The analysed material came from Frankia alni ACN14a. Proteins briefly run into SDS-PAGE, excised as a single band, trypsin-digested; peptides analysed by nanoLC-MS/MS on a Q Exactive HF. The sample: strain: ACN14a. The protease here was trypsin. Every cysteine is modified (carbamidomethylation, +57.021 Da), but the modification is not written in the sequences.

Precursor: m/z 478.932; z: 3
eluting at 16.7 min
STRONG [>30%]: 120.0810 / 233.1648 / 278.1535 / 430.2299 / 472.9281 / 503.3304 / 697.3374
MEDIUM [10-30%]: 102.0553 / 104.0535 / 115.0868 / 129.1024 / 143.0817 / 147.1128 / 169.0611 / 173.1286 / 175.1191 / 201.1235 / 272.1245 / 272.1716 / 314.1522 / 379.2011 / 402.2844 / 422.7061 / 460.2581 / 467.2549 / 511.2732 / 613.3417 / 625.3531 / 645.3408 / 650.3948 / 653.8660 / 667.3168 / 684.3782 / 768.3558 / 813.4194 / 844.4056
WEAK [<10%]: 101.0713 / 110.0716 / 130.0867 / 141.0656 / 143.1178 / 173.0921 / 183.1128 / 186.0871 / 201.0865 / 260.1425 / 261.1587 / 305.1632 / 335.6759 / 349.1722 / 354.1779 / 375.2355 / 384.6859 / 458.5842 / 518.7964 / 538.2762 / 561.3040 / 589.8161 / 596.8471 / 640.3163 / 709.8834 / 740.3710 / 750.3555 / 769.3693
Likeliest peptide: QGGGVRETFTVRK
Certainty: almost certain
Modifications: none
Calculated mass: 1433.7739 Da
Bond coverage: 9 of 12
From protein: Large ribosomal subunit protein bL19 (rplS, Q0RDP5)
Location: 50-62
Organism: Frankia alni
Residues the ladder does not order: G4-V5, E7-T8, V11-R12
Annotation: 147.1128 (y(1)); 402.2844 (y(3)); 503.3304 (y(4)); 650.3948 (y(5)); 518.7964 (y(8)^2); 596.8471 (y(10)^2); 625.3531 (y(11)^2); 653.8660 (y(12)^2); 186.0871 (b(2)); 278.1535 (b(6)^2); 129.1024 (y(1)-H2O); 130.0867 (y(1)-NH3); 169.0611 (b(2)-NH3); 538.2762 (b(6)-NH3); 667.3168 (b(7)-NH3); 768.3558 (b(8)-NH3); 384.6859 (b(8)-NH3^2); 101.0713 (a(1)); 472.9281 (prec-H2O^3); 173.1286 (internal TV-CO); 183.1128 (internal TV-H2O); 201.1235 (internal TV); 102.0553 (E immonium); 120.0810 (F immonium)